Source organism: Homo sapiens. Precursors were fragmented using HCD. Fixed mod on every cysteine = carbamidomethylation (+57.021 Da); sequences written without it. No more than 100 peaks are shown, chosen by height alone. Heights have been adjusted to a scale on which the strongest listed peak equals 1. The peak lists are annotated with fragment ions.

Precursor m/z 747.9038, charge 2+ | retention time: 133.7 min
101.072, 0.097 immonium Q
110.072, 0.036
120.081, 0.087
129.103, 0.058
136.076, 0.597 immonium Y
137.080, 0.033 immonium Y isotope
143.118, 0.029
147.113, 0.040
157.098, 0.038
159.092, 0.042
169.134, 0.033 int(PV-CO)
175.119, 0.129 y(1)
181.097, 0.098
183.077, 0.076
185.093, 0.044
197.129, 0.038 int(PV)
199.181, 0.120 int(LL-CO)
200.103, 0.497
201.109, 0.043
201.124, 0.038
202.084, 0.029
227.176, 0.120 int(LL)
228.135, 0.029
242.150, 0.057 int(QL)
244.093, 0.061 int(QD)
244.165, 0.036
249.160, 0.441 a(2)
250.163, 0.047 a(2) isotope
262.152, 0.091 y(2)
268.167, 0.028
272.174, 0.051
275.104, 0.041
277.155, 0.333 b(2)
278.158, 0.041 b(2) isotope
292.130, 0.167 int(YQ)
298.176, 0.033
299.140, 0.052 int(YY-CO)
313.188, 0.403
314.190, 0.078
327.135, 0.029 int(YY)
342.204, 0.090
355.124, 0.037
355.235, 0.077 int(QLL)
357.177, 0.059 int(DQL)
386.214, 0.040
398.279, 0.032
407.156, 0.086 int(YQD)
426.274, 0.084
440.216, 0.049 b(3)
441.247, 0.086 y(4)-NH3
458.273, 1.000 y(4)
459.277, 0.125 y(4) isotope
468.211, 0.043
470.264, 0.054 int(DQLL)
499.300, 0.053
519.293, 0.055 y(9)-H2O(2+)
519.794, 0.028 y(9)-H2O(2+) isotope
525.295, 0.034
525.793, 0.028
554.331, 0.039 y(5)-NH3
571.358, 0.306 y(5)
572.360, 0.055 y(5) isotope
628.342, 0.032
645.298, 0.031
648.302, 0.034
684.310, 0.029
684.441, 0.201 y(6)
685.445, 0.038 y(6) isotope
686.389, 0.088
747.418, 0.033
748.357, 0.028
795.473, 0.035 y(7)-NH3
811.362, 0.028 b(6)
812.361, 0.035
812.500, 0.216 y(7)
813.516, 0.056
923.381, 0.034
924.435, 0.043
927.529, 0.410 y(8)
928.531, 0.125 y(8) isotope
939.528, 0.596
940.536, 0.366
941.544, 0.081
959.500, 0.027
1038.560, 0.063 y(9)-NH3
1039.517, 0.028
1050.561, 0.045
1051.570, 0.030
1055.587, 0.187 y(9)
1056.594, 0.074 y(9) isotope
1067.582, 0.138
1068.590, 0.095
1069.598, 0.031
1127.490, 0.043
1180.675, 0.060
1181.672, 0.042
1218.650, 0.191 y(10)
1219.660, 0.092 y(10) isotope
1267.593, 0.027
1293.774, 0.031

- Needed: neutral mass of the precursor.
  Multiplying (m/z − 1.00728) by 2 gives a neutral mass of 1493.793 Da.

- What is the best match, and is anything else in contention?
  LYYQDQLLPVSR
Confidence: 0.99
Alternative assignments: none in contention

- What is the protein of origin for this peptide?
  Tryptase beta-2 (TPSB2, P20231), residues 95 to 106 (not unique: other genes encoding it, 2).

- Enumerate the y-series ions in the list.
  y1, y2, y4, y5, y6, y7, y8, y9 and y10.

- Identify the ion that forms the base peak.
  What appears at m/z 458.273 is y(4), namely the last 4 residues (PVSR), charge 1+.

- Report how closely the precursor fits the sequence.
  The calculated m/z is 747.9012, so the error is +3.5 ppm.